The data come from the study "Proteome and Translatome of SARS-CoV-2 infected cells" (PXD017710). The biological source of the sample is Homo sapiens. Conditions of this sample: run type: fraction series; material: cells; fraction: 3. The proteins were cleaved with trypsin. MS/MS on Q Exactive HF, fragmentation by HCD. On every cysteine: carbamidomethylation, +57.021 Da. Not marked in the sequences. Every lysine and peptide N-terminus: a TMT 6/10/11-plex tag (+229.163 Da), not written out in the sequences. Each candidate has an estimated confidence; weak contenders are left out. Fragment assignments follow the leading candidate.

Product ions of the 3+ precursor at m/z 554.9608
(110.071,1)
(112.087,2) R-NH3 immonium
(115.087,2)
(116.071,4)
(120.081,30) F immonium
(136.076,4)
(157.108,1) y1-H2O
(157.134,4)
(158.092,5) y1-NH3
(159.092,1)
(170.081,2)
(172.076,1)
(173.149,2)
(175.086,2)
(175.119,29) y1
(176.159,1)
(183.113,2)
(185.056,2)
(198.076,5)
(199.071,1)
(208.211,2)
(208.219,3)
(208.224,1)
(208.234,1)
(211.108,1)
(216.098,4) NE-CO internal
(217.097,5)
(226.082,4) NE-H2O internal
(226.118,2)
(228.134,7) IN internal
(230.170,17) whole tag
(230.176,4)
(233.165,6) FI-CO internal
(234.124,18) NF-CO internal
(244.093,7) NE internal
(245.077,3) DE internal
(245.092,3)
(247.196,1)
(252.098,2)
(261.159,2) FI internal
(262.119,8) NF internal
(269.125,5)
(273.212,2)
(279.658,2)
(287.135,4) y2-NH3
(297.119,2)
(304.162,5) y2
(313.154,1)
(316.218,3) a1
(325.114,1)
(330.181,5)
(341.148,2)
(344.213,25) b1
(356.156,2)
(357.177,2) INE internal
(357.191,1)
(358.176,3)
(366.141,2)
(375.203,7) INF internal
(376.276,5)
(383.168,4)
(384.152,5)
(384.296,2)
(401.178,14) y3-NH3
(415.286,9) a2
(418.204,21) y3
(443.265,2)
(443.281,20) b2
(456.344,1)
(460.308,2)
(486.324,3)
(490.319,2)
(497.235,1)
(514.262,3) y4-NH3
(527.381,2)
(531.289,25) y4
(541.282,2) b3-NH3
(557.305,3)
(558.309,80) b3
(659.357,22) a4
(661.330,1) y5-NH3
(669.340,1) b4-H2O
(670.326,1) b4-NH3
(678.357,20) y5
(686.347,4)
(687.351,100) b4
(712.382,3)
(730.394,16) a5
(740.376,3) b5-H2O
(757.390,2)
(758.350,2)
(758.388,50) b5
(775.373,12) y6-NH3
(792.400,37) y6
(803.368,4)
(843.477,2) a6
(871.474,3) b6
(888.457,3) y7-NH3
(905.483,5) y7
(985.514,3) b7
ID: NVDEAINFINER
Confidence: 99%
Precursor error: +1.8 ppm | Matched intensity: 83% | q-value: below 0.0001 | Protein: Aldehyde dehydrogenase family 3 member A2 (ALDH3A2, P51648)